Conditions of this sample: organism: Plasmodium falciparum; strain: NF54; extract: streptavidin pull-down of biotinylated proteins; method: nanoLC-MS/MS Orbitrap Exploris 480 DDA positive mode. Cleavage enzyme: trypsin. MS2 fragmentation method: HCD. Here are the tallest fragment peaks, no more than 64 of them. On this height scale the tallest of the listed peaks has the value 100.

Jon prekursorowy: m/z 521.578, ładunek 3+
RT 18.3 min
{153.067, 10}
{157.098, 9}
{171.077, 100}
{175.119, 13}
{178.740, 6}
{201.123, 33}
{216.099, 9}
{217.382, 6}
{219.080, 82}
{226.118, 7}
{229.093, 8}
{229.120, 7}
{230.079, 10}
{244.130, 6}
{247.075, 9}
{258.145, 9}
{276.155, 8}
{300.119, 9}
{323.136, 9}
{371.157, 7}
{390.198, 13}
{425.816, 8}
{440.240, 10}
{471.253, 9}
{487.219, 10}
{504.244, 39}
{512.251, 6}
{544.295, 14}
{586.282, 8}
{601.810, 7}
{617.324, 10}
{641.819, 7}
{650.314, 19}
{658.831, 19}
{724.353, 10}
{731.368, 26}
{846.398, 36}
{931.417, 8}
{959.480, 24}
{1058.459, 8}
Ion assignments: {"y2": 276.155, "y3": 390.198, "y4": 504.244, "y5": 617.324, "y6": 731.368, "y7": 846.398, "y8": 959.480, "y9++": 544.295, "y10++": 601.810, "y11++": 658.831, "y12++": 724.353, "b2": 247.075, "y2-H2O": 258.145, "y4-NH3": 487.219, "y11-NH3++": 650.314, "a2": 219.080, "int. ID-CO": 201.123, "int. NN": 229.093, "int. ID": 229.120, "int. ND": 230.079, "int. DK": 244.130}
Candidate: DMNDKIDNINNEK
How sure: 99%
Mods: none; Elemental formula: C62H103N19O26S; Theoretical neutral mass: 1561.7042 Da; Bond coverage: 11 of 12; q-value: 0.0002; Precursor neutral mass: 1561.712 Da